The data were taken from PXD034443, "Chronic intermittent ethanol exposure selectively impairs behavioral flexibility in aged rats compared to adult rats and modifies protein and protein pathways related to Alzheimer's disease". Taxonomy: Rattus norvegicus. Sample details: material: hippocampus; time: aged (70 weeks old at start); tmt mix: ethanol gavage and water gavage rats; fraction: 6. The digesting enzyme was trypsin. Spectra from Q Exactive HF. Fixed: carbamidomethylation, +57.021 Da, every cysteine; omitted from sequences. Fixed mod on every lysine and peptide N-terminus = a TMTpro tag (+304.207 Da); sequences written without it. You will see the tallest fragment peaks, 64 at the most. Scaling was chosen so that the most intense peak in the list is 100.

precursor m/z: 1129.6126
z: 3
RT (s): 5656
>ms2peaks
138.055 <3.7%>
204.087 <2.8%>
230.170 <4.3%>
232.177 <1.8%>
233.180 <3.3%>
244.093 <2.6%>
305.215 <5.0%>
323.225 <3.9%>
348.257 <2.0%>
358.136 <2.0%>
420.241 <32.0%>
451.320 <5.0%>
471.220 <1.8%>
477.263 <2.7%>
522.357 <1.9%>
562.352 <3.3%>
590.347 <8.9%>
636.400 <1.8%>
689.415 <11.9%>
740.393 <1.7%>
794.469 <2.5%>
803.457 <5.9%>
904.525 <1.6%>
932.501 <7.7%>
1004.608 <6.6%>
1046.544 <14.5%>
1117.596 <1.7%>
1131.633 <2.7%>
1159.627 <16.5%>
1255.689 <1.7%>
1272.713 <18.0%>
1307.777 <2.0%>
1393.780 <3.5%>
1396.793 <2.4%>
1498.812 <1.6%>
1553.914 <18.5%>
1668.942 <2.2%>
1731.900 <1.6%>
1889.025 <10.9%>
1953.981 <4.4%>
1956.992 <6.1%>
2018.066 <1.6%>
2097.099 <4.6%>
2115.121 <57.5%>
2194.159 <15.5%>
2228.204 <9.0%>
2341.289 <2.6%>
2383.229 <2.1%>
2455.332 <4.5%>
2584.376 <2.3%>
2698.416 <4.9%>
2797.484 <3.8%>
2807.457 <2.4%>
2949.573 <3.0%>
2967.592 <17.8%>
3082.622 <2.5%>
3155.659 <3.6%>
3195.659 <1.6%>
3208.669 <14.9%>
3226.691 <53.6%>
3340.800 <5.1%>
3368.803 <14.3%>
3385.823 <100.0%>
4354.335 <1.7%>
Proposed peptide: N[+0.9840]GIVNENIIPEGYDFVFRPISANAK (0.99)
Molecular formula: C142[13C]14H242N34[15N]4O45; Error: -0.2 ppm; Share of listed intensity explained: 54%; Cleavages seen: 19 of 24; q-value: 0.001; Stretches of unproven order: G12-Y13, F15-V16, F17-R18, P19-I20, S21-A22
Ions assigned: 244.093 = NE internal; 305.215 = intact tag; 358.136 = NEN internal; 420.241 = b1; 451.320 = y1; 471.220 = NENI internal; 477.263 = b2; 522.357 = y2; 562.352 = a3; 590.347 = b3; 636.400 = y3; 689.415 = b4; 794.469 = y5; 803.457 = b5; 932.501 = b6; 1004.608 = y7; 1046.544 = b7; 1131.633 = a8; 1159.627 = b8; 1255.689 = b9-NH3; 1272.713 = b9; 1307.777 = y9; 1498.812 = b11; 1553.914 = y11; 1668.942 = y12; 1889.025 = y14; 2018.066 = y15; 2097.099 = y16-H2O; 2115.121 = y16; 2228.204 = y17; 2341.289 = y18; 2383.229 = b18; 2455.332 = y19; 2584.376 = y20; 2698.416 = y21; 2797.484 = y22; 2949.573 = y24-H2O; 2967.592 = y24